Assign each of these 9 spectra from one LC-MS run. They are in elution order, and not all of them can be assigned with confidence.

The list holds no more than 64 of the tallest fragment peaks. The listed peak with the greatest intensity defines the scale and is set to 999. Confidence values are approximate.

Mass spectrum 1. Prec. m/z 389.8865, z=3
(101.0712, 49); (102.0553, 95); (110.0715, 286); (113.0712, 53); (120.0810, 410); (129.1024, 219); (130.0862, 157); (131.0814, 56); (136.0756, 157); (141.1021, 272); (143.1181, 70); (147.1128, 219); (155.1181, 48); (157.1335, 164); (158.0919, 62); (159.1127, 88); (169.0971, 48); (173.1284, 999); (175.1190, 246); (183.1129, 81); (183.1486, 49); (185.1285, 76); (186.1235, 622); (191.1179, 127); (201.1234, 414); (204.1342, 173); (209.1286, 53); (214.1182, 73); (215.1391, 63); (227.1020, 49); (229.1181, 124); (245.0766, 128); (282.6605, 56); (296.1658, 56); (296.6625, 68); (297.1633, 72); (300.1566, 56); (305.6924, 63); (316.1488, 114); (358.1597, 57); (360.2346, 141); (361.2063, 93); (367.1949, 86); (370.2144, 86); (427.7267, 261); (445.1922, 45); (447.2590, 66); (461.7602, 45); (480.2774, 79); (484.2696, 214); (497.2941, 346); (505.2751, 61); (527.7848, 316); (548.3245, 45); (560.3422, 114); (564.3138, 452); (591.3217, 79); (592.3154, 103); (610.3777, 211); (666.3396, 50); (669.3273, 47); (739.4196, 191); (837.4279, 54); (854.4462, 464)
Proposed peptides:
1. LSLDELH[Carbamidomethyl]RK (uncertain, 45%)
2. LSLDELHRK[Carbamidomethyl] (outside chance, 5%)
Fragment matches (first sequence):
mz,ion
102.0553,immonium E
110.0715,immonium H
129.1024,y1-H2O
130.0862,y1-NH3
147.1128,y1
173.1284,a2
183.1129,b2-H2O
201.1234,b2
229.1181,internal LD
245.0766,internal DE
305.6924,y4^2+
316.1488,internal SLD
358.1597,internal LDE
361.2063,y5-H2O^2+
370.2144,y5^2+
427.7267,y6^2+
445.1922,internal SLDE
484.2696,y7^2+
497.2941,y3
527.7848,y8^2+
610.3777,y4
739.4196,y5
837.4279,y6-NH3
854.4462,y6

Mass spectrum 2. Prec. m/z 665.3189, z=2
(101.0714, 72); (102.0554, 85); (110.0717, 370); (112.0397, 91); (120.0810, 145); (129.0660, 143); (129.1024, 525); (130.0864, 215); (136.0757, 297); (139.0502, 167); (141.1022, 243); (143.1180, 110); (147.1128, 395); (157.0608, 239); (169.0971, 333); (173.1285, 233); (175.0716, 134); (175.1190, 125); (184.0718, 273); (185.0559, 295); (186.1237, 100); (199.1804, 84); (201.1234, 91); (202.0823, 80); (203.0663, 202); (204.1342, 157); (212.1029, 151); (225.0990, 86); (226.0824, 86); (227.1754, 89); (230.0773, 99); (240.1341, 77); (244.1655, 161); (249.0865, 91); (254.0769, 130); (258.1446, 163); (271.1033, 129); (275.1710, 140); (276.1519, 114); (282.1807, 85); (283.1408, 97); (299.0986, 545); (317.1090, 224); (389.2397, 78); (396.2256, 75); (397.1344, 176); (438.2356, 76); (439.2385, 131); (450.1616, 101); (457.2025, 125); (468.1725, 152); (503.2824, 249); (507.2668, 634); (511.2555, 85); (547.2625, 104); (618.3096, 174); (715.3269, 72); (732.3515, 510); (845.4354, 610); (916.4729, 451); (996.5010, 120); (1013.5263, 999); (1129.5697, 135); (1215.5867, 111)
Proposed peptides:
1. NSN[Deamidated]PALNDNLEK (probable, 90%)
2. N[Deamidated]SNPALNDNLEK (outside chance, 5%)
Theoretical neutral mass: 1328.6208 Da; Mass error: +1.8 ppm; Bonds covered: 11 of 11; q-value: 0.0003; Order taken from the database: none
Fragment matches (first sequence):
mz,ion
102.0554,immonium E
129.1024,y1-H2O
130.0864,y1-NH3
141.1022,internal PA-CO
147.1128,y1
169.0971,internal PA
175.0716,internal SN[Deamidated]-CO
184.0718,b2-H2O
185.0559,b2-NH3
202.0823,b2
203.0663,internal SN[Deamidated]
230.0773,internal ND
258.1446,y2-H2O
276.1519,y2
282.1807,internal PAL
299.0986,b3-H2O
317.1090,b3
389.2397,y3
396.2256,internal PALN
397.1344,b4-NH3
457.2025,internal LNDN
468.1725,b5-NH3
503.2824,y4
507.2668,y9^2+
618.3096,y5
715.3269,y6-NH3
732.3515,y6
845.4354,y7
916.4729,y8
996.5010,y9-NH3
1013.5263,y9
1215.5867,y11

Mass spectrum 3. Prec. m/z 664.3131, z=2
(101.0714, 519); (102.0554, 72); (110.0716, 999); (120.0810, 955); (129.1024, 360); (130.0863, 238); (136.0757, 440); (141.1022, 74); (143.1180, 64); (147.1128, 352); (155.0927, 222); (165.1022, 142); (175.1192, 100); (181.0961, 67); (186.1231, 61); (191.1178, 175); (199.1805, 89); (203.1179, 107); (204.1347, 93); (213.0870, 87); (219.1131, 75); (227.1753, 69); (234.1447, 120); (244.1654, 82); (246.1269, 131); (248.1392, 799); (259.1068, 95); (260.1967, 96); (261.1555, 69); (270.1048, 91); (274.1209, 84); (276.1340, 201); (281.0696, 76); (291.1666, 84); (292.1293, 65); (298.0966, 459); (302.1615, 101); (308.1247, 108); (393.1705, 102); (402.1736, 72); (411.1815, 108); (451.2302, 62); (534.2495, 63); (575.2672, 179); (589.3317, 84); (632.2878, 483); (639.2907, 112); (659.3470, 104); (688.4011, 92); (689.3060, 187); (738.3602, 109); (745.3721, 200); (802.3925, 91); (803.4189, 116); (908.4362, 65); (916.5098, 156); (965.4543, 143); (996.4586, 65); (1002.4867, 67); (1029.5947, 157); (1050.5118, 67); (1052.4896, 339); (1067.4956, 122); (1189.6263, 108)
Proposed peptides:
1. [Carbamidomethyl]-AFSGYLGPDESK (favoured, 70%)
Fragment matches:
mz,ion
101.0714,a1
102.0554,immonium E
120.0810,immonium F
129.1024,y1-H2O
130.0863,y1-NH3
136.0757,immonium Y
147.1128,y1
213.0870,internal PD
234.1447,y2
248.1392,a2
274.1209,internal FSG-H2O
276.1340,b2
292.1293,internal FSG
308.1247,internal SGY
402.1736,b4-H2O
575.2672,y5
632.2878,y6
745.3721,y7
908.4362,y8
1052.4896,y10

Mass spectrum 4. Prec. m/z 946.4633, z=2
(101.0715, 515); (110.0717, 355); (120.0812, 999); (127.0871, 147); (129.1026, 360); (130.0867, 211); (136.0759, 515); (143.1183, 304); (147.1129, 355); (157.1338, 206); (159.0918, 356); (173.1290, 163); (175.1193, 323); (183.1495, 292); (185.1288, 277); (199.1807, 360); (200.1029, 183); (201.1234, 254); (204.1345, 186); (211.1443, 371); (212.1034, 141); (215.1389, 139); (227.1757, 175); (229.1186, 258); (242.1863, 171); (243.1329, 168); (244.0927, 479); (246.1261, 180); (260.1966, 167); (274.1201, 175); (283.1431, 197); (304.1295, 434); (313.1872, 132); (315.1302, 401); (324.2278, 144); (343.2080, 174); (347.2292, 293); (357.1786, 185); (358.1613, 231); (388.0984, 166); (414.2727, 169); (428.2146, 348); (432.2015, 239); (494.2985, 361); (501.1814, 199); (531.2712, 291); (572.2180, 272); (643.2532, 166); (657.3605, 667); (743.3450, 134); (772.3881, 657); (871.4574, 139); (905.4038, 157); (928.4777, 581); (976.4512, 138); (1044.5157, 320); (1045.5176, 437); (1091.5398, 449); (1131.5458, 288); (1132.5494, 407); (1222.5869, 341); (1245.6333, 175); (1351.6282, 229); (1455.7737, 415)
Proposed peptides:
1. IAQDLEMYGVN[Deamidated]YFSIK (secure, 99%)
Theoretical neutral mass: 1890.9074 Da; Mass error: +2.5 ppm; Bonds covered: 14 of 15; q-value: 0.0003; Order taken from the database: I1-A2
Fragment matches:
mz,ion
101.0715,immonium Q
120.0812,immonium F
129.1026,y1-H2O
130.0867,y1-NH3
136.0759,immonium Y
147.1129,y1
157.1338,a2
185.1288,b2
242.1863,y2-H2O
260.1966,y2
313.1872,b3
315.1302,internal AQD
347.2292,y3
357.1786,internal QDL
358.1613,internal DLE
428.2146,b4
494.2985,y4
657.3605,y5
772.3881,y6
871.4574,y7
928.4777,y8
1091.5398,y9
1222.5869,y10
1351.6282,y11

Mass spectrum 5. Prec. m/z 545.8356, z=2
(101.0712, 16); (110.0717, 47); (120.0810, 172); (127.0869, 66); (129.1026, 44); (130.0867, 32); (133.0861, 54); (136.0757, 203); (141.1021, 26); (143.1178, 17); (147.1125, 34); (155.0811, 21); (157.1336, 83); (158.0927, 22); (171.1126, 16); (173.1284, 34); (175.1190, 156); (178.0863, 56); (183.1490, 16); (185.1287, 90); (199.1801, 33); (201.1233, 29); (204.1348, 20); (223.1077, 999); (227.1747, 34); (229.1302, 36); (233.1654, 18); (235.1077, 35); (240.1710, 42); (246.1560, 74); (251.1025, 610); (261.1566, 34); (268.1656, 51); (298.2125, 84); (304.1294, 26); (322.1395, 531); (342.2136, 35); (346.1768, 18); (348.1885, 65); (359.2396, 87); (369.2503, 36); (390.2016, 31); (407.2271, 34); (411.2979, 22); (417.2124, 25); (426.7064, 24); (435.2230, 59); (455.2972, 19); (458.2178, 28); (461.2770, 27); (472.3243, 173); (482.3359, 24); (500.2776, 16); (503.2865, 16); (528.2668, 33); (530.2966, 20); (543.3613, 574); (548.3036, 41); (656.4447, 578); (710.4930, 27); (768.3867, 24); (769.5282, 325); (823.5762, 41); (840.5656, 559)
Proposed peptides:
1. SYALLALLAR (secure, 99%)
Theoretical neutral mass: 1089.6546 Da; Mass error: +1.8 ppm; Bonds covered: 8 of 9; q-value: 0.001; Order taken from the database: S1-Y2
Fragment matches:
mz,ion
136.0757,immonium Y
157.1336,internal AL-CO
158.0927,y1-NH3
175.1190,y1
185.1287,internal AL
199.1801,internal LL-CO
223.1077,a2
227.1747,internal LL
229.1302,y2-NH3
235.1077,internal YA
246.1560,y2
251.1025,b2
298.2125,internal ALL
304.1294,b3-H2O
322.1395,b3
342.2136,y3-NH3
348.1885,internal YAL
359.2396,y3
369.2503,internal ALLA
407.2271,a4
411.2979,internal LLAL
417.2124,b4-H2O
435.2230,b4
455.2972,y4-NH3
461.2770,internal YALL
472.3243,y4
530.2966,b5-H2O
543.3613,y5
548.3036,b5
656.4447,y6
769.5282,y7
840.5656,y8

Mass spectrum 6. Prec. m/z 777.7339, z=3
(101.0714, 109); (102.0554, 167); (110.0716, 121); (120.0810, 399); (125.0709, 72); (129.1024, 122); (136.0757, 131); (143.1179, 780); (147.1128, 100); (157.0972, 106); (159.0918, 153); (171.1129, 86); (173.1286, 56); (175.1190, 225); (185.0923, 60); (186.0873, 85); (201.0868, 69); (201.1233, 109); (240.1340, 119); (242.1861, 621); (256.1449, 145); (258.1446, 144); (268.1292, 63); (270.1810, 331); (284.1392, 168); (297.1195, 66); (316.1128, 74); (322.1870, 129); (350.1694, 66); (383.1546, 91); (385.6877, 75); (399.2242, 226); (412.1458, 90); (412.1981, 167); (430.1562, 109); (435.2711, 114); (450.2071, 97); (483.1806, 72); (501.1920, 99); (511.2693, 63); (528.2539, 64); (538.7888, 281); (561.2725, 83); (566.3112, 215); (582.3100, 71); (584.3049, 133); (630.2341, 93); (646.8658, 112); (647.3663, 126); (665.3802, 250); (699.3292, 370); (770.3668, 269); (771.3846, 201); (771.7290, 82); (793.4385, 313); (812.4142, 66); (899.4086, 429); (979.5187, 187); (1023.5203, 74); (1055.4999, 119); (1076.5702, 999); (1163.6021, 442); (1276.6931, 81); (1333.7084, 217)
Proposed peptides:
1. [Carbamidomethyl]-IVEGQDAEVGLSPWQVMLFR (probable, 90%)
Theoretical neutral mass: 2330.1729 Da; Mass error: +3.0 ppm; Bonds covered: 18 of 19; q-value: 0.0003; Order taken from the database: G4-Q5
Fragment matches:
mz,ion
101.0714,immonium Q
102.0554,immonium E
120.0810,immonium F
129.1024,internal VG-CO
143.1179,a1
157.0972,internal VG
159.0918,immonium W
171.1129,b1
173.1286,internal LS-CO
175.1190,y1
185.0923,internal SP
186.0873,internal GQ
201.0868,internal AE
201.1233,internal LS
240.1340,internal GLS-H2O
242.1861,a2
256.1449,internal PW-CO
258.1446,internal GLS
270.1810,b2
284.1392,internal PW
316.1128,internal DAE
322.1870,y2
399.2242,b3
412.1981,internal PWQ
430.1562,internal EGQD
435.2711,y3
511.2693,internal PWQV
538.7888,y8^2+
566.3112,y4
582.3100,y9^2+
584.3049,b5
665.3802,y5
699.3292,b6
770.3668,b7
771.7290,precursor-H2O^3+
793.4385,y6
899.4086,b8
979.5187,y7
1055.4999,b10
1076.5702,y8
1163.6021,y9
1276.6931,y10
1333.7084,y11

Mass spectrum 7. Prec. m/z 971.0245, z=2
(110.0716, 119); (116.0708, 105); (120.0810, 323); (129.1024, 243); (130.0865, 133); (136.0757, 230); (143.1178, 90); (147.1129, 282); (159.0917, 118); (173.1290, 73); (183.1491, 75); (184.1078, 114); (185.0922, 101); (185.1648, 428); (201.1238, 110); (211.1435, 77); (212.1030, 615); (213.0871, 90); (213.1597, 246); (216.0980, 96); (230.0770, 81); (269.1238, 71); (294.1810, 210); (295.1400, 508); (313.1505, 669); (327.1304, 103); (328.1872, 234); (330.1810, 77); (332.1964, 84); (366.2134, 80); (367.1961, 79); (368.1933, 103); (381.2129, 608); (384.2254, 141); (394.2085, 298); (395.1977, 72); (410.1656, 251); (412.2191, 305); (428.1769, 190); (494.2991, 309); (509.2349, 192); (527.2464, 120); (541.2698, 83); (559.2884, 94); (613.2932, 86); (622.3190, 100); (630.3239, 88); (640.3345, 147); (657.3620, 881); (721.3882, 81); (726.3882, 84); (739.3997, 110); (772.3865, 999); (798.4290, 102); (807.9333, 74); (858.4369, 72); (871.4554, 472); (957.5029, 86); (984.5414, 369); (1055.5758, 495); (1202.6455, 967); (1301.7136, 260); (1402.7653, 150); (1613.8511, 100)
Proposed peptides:
1. VLDPNTVFALVN[Deamidated]YISFK (secure, 99%)
Theoretical neutral mass: 1940.0295 Da; Mass error: +2.5 ppm; Bonds covered: 14 of 16; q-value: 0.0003; Order taken from the database: V1-L2, P4-N5
Fragment matches:
mz,ion
120.0810,immonium F
129.1024,y1-H2O
130.0865,y1-NH3
136.0757,immonium Y
147.1129,y1
173.1290,internal TV-CO
184.1078,internal PN-CO
185.0922,internal DP-CO
185.1648,a2
201.1238,internal TV
212.1030,internal PN
213.0871,internal DP
213.1597,b2
216.0980,internal NT
294.1810,y2
295.1400,internal PNT-H2O
313.1505,internal PNT
327.1304,internal DPN
328.1872,b3
332.1964,internal FAL
381.2129,y3
412.2191,internal PNTV
428.1769,internal DPNT
494.2991,y4
559.2884,internal PNTVF
622.3190,b6-H2O
630.3239,internal PNTVFA
640.3345,b6
657.3620,y5
721.3882,b7-H2O
739.3997,b7
772.3865,y6
798.4290,y14-H2O^2+
871.4554,y7
957.5029,b9
984.5414,y8
1055.5758,y9
1202.6455,y10
1301.7136,y11
1402.7653,y12
1613.8511,y14

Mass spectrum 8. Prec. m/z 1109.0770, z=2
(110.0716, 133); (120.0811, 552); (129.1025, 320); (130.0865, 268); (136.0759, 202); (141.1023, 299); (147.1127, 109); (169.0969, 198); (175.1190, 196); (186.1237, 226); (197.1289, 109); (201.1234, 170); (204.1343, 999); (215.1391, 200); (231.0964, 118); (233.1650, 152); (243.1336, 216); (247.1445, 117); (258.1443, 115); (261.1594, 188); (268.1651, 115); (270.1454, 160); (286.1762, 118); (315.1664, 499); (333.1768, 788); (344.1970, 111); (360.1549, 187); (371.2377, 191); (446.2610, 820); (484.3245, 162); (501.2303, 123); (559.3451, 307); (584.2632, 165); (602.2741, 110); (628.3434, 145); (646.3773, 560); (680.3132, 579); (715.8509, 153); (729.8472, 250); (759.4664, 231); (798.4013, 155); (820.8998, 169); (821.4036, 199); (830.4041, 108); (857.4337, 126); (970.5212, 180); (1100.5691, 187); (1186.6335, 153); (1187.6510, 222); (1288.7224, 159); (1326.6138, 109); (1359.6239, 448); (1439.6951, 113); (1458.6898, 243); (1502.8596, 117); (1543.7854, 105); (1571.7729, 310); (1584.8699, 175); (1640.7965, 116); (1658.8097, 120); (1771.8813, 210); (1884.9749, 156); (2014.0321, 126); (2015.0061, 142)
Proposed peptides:
1. IETELRDIC[Carbamidomethyl]NDVLSLLE[Carbamidomethyl]K (uncertain, 50%)
2. IETELRDIC[Carbamidomethyl]NDVLSLLEK[Carbamidomethyl] (outside chance, 25%)
Fragment matches (first sequence):
mz,ion
129.1025,y1-H2O
130.0865,y1-NH3
147.1127,y1
201.1234,internal LS
215.1391,a2
231.0964,internal ET
243.1336,b2
315.1664,y2-H2O
333.1768,y2
446.2610,y3
559.3451,y4
646.3773,y5
680.3132,b11^2+
729.8472,b12^2+
759.4664,y6
820.8998,b14-H2O^2+
821.4036,b14-H2O^2+ M+1
857.4337,b7
970.5212,b8
1100.5691,precursor-NH3^2+
1359.6239,b11
1458.6898,b12
1543.7854,a13
1571.7729,b13
1640.7965,b14-H2O
1658.8097,b14
1771.8813,b15
1884.9749,b16

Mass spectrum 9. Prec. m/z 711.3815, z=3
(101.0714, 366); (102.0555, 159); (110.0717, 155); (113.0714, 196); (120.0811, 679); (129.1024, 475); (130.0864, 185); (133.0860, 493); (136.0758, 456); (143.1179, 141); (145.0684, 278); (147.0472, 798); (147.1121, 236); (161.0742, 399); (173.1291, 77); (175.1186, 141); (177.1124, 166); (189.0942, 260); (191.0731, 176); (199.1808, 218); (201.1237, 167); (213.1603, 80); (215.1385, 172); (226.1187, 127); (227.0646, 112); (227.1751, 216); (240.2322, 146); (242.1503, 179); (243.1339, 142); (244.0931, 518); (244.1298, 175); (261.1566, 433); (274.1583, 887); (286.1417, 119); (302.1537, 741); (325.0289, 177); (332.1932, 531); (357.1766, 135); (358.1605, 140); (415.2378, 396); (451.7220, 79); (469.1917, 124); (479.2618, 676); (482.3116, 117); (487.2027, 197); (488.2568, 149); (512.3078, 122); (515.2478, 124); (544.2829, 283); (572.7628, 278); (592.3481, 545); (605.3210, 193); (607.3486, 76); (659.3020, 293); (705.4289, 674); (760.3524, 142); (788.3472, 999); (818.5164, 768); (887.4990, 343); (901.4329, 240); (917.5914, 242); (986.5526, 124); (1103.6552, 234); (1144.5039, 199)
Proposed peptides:
1. [Carbamidomethyl]-MLLEDELQDAVLLLFANK (uncertain, 60%)
2. M[Carbamidomethyl]LLEDELQDAVLLLFANK (outside chance, 15%)
Fragment matches (first sequence):
mz,ion
101.0714,immonium Q
102.0555,immonium E
120.0811,immonium F
129.1024,y1-H2O
130.0864,y1-NH3
147.1121,y1
161.0742,a1
199.1808,internal LL-CO
213.1603,internal VL
215.1385,internal LE-CO
227.1751,internal LL
242.1503,internal LQ
243.1339,internal LE
244.0931,internal QD
244.1298,y2-NH3
261.1566,y2
274.1583,a2
286.1417,internal DAV
302.1537,b2
332.1932,y3
357.1766,internal LQD
358.1605,internal LED
415.2378,b3
479.2618,y4
487.2027,internal LEDE
544.2829,b4
592.3481,y5
607.3486,y11-H2O^2+
659.3020,b5
705.4289,y6
760.3524,a6
788.3472,b6
818.5164,y7
901.4329,b7
917.5914,y8
1103.6552,y10
1144.5039,b9

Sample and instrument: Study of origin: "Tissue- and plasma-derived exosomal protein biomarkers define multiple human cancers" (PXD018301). Species in the dataset: Homo sapiens and Mus musculus. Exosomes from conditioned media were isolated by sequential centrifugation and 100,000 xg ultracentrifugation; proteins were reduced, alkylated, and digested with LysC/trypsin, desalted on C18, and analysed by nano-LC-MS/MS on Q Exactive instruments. The sample: strain: 4T1 (breast cancer cell line); material: exosomes from cell culture supernatant; extract: sequential ultracentrifugation, tryptic digest. The digest was prepared with trypsin. How were the ions fragmented? By HCD.